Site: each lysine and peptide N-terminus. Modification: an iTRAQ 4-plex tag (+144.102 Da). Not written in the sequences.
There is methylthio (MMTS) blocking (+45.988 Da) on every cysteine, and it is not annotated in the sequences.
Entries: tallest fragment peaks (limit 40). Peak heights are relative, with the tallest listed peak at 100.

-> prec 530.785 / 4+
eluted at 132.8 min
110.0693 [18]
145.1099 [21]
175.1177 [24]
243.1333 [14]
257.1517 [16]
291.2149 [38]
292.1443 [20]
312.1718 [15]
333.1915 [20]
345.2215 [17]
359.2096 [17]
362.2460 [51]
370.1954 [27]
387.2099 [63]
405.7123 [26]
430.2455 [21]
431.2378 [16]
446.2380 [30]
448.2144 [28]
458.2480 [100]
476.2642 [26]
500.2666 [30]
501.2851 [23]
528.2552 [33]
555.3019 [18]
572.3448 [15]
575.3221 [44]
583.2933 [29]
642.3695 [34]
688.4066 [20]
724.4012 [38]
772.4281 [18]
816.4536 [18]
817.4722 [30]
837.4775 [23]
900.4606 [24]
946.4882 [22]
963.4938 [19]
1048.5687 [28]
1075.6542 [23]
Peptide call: ATEHVGAMQTLIGELIHR
Reliability: 90%
Calculated mass: 2119.1330 Da
Matched intensity: 25%
Protein match: Cysteine--tRNA ligase (cysS, A0A2W1JZP0)
Protein positions: 119-136
Order not fixed by the main ion series: A1-E3, V5-G6, M8-L11, G13-I16
Labelled peaks: imm. H 110.0693, whole tag 145.1099, y1 175.1177, b4++ 292.1443, y2 312.1718, b6++ 370.1954, b7++ 405.7123, b3 446.2380, b4 583.2933, y6 724.4012, y7 837.4775

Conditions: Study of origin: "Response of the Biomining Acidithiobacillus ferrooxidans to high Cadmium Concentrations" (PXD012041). Sample species: Acidithiobacillus ferrooxidans ATCC 53993. The sample: strain: ATCC 53993; material: cells; itraq mix: control (114), adapted to 100 mM CdSO4 (115), 60 min shock in 75 mM CdSO4 (116). The protease here was trypsin. For these measurements the instrument was TripleTOF 5600.